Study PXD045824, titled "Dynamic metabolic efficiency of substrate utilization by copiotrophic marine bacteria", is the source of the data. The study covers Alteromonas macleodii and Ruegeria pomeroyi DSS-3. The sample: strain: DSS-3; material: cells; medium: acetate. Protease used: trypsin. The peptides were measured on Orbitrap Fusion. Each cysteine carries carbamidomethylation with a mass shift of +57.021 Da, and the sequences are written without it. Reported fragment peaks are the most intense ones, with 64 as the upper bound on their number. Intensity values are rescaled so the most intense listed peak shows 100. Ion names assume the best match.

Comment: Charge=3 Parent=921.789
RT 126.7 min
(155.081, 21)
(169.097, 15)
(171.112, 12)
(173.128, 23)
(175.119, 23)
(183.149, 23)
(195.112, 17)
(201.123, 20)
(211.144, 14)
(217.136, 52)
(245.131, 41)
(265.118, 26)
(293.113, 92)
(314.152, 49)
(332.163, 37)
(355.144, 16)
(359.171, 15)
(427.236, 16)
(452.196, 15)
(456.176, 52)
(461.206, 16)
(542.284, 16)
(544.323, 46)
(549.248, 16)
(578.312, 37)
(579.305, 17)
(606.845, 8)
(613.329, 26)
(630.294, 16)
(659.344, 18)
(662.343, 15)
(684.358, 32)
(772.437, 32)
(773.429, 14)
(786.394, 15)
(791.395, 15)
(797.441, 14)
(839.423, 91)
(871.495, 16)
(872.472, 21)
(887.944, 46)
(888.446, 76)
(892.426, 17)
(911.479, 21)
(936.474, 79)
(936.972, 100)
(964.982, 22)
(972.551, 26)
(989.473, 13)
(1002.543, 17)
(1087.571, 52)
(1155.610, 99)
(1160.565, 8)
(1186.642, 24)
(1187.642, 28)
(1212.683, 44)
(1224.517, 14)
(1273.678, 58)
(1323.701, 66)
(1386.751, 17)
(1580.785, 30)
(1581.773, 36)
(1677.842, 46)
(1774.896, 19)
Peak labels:
ion	m/z
int. GP	155.081
int. PA	169.097
int. LS-28	173.128
y1	175.119
int. PP	195.112
int. LS	201.123
a2	217.136
b2	245.131
b3-18	314.152
b3	332.163
int. PPC	355.144
int. PFN	359.171
b4-18	427.236
int. PPPC	452.196
y4	542.284
int. PPPPC	549.248
y10^2+	578.312
y5	613.329
y12^2+	662.343
y6	684.358
y7	797.441
y15^2+	839.423
y16^2+	887.944
y16^2+ M+1	888.446
b8	892.426
y8	911.479
y17^2+	936.474
y17^2+ M+1	936.972
y18^2+	964.982
b9	989.473
y10	1155.610
y12	1323.701
y14	1580.785
y15	1677.842
y16	1774.896
Candidates:
* MLSIFDQGPPPPCPAPFNLAAHVMR (0.99)
Modified residues: only the fixed ones
Molecular formula: C125H191N33O32S3
Monoisotopic mass: 2762.3495 Da
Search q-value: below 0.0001
Protein: Benzoate-coenzyme A ligase, putative (SPO2069, Q5LRQ6)
Residues: 1-25
Taxon: Ruegeria pomeroyi
Order not shown by the fragments: M1-L2, I4-Q7, P12-C13, P14-A15, P16-F17, H22-M24